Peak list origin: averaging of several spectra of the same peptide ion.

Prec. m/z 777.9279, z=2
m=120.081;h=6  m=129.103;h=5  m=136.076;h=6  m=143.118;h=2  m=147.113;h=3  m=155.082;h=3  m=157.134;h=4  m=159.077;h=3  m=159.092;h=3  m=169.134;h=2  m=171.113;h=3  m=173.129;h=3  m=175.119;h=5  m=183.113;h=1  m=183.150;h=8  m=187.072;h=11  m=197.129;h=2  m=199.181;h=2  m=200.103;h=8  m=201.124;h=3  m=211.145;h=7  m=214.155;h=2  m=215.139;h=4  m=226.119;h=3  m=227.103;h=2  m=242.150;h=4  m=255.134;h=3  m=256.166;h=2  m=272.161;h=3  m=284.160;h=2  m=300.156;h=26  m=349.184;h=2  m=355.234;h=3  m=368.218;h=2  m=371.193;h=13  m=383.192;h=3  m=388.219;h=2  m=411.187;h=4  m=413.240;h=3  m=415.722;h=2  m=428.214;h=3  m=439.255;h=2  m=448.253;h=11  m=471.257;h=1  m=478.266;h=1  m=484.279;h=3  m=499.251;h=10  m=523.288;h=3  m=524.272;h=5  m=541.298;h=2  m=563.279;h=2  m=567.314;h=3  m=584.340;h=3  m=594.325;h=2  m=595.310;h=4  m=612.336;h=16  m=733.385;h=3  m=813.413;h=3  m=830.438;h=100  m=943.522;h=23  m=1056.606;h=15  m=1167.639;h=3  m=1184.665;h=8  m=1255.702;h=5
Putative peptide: DALAQLIPGLDVSSR
Probability: 99%
Chemical formula: C67H115N19O23
Theoretical neutral mass: 1553.8413 Da
Intensity explained: 79%
Peak identities:
internal-GL-CO	143.118
internal-PG	155.082
a2	159.077
internal-GL	171.113
y1	175.119
internal-IP-CO	183.150
b2	187.072
internal-AQ	200.103
internal-IP	211.145
internal-QL-CO	214.155
internal-QL	242.150
internal-ALA	256.166
a3	272.161
b3	300.156
y3	349.184
internal-QLI	355.234
b4	371.193
internal-PGLD	383.192
y8^2	415.722
y4	448.253
a5	471.257
b5	499.251
y5	563.279
a6	584.340
b6-H2O	594.325
b6-NH3	595.310
b6	612.336
y7	733.385
y8-NH3	813.413
y8	830.438
y9	943.522
y10	1056.606
y11-NH3	1167.639
y11	1184.665
y12	1255.702

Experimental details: Species of origin: Escherichia coli. Fragmentation by HCD.